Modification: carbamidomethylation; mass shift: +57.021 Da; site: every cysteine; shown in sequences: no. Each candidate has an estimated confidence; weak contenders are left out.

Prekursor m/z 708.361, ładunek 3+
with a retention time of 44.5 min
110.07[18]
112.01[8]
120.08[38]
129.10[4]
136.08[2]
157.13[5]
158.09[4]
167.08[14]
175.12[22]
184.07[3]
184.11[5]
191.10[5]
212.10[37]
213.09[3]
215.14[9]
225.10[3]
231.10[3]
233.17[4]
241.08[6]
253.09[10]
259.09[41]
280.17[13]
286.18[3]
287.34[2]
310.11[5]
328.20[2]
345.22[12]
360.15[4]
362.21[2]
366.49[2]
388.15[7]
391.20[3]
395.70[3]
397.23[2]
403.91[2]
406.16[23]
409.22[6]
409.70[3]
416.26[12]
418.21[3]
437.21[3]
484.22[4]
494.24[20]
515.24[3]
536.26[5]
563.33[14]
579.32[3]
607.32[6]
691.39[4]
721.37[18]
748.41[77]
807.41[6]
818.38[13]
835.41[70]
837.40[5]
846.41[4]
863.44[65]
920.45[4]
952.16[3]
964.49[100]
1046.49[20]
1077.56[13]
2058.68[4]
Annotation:
175.12 y1 +R
345.22 y3 +GL
416.26 y4 +A
563.33 y5 +F
691.39 y6 +Q
748.41 y7 +G
863.44 y8 +D
964.49 y9 +T
1077.56 y10 +I
437.21 b4
494.24 b5 +G
607.32 b6 +I
721.37 b7 +N
835.41 b8 +N
418.21 b8^2+
1046.49 b10 +PN
158.09 y1-NH3
328.20 y3-NH3
846.41 y8-NH3
818.38 b8-NH3
409.70 b8-NH3^2+
515.24 b10-NH3^2+
157.13 a2
409.22 a4
579.32 a6
807.41 a8
184.11 internal NP-CO
212.10 internal NP
215.14 internal IT
225.10 internal DH-CO
253.09 internal DH
310.11 internal DHG
110.07 imm(H)
120.08 imm(F)
Sequence: AIDHGINNPNITDGQFAGLR
Match probability: 0.99
Elemental formula: C91H143N29O30
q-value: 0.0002
Protein match: 5'-nucleotidase (TPE_0395, S6A2R0)
Position in protein: 465-484
Order not shown by the fragments: A1-H4, P9-N10, G18-L19

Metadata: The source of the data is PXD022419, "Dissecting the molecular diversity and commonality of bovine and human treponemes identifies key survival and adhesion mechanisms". The sample: organism: Treponema pedis; material: cell pellet. The digestion used trypsin. The spectra were recorded on Q Exactive.